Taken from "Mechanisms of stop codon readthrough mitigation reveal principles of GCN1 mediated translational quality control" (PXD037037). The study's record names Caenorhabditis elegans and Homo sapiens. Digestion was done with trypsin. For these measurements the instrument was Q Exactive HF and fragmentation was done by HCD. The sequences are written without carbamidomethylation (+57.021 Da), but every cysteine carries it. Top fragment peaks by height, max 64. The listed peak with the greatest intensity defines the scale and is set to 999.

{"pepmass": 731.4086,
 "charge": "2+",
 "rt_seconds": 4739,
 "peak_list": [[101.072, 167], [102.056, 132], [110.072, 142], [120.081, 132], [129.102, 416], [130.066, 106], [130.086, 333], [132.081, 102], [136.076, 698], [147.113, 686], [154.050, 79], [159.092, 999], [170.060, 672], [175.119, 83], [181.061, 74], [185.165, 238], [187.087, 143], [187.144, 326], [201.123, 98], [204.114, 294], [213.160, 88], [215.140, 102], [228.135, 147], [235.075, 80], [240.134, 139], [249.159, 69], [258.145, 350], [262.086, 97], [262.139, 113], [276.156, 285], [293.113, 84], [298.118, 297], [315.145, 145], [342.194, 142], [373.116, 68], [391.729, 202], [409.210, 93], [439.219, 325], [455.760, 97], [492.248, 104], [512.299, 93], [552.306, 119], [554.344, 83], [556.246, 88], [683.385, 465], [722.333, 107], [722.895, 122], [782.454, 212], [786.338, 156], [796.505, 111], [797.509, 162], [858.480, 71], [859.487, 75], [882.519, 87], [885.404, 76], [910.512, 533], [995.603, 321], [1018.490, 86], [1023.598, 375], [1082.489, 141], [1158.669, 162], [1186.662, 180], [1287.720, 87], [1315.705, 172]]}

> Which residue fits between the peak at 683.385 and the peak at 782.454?
The peaks are 99.069 apart, matching valine (V) with residue mass 99.068.

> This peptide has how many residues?
Peptide length = 12 residues.

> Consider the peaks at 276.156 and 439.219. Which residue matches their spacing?
The spacing of 163.063 matches tyrosine (Y), whose residue mass is 163.063.

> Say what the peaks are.
y1 +K = 147.113, y2 +E = 276.156, y3 +Y = 439.219, y4 +L = 552.306, b5 = 554.344, b6 +E = 683.385, b6(2+) = 342.194, b7 +V = 782.454, b7(2+) = 391.729, b8 +Q = 910.512, b8(2+) = 455.760, b9 +L = 1023.598, b9(2+) = 512.299, b10 +Y = 1186.662, b11 +E = 1315.705, y1-H2O = 129.102, y1-NH3 = 130.086, y2-H2O = 258.145, a8 = 882.519, a9 = 995.603, a10 = 1158.669, parent-NH3(2+) = 722.895, internal VQ = 228.135, internal YE = 293.113, Q immonium = 101.072, E immonium = 102.056, Y immonium = 136.076

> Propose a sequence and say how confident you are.
RLANVEVQLYEK
Estimated confidence: high
Another precursor seems to contribute: WQNM[Oxidation]VTEM[Oxidation]FDK, 2+, precursor 730.82. Ions: y2 = 262.139, b2 = 315.145, y3 = 409.210, y4 = 556.246, y6 = 786.338, y7 = 885.404